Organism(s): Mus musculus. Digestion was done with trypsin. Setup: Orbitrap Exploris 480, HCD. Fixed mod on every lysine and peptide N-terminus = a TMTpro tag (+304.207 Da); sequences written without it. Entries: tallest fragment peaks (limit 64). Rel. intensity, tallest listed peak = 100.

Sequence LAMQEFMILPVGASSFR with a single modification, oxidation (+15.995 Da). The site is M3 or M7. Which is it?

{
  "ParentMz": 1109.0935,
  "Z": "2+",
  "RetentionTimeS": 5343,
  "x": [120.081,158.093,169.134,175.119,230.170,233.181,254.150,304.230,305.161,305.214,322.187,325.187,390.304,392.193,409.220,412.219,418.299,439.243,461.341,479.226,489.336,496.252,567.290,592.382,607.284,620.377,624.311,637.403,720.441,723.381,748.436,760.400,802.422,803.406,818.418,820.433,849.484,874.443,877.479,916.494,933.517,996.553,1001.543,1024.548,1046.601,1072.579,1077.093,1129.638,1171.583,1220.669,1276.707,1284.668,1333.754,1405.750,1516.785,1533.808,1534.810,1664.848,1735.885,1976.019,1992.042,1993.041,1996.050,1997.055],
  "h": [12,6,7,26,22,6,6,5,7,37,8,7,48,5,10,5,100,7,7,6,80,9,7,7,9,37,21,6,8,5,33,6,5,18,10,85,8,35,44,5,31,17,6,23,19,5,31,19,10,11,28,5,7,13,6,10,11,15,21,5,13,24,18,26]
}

Agreement with b(3) at 620.377, b(4) at 748.436 and b(5) at 877.479 is found for M7 but not for M3. The modification is assigned to M7: LAMQEFM[Oxidation]ILPVGASSFR.

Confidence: 99%
Ions assigned: 120.081 imm(F), 158.093 y(1)-NH3, 175.119 y(1), 254.150 PVG internal, 305.161 y(2)-NH3, 305.214 tag ion, 322.187 y(2), 325.187 PVGA internal, 390.304 a(1), 392.193 y(3)-NH3, 409.220 y(3), 412.219 PVGAS internal, 418.299 b(1), 461.341 a(2), 479.226 y(4)-NH3, 489.336 b(2), 496.252 y(4), 567.290 y(5), 592.382 a(3), 607.284 y(6)-NH3, 620.377 b(3), 624.311 y(6), 720.441 a(4), 723.381 y(7), 748.436 b(4), 802.422 y(8)-H2O, 803.406 y(8)-NH3, 820.433 y(8), 849.484 a(5), 877.479 b(5), 916.494 y(9)-NH3, 933.517 y(9), 996.553 a(6), 1024.548 b(6), 1046.601 y(10), 1077.093 precursor-CH4SO++, 1129.638 y(11)-CH4SO, 1171.583 b(7), 1220.669 b(8)-CH4SO, 1276.707 y(12)-CH4SO, 1284.668 b(8), 1333.754 b(9)-CH4SO, 1405.750 y(13)-CH4SO, 1533.808 y(14)-CH4SO, 1534.810 y(14)-CH4SO M+1, 1664.848 y(15)-CH4SO, 1735.885 y(16)-CH4SO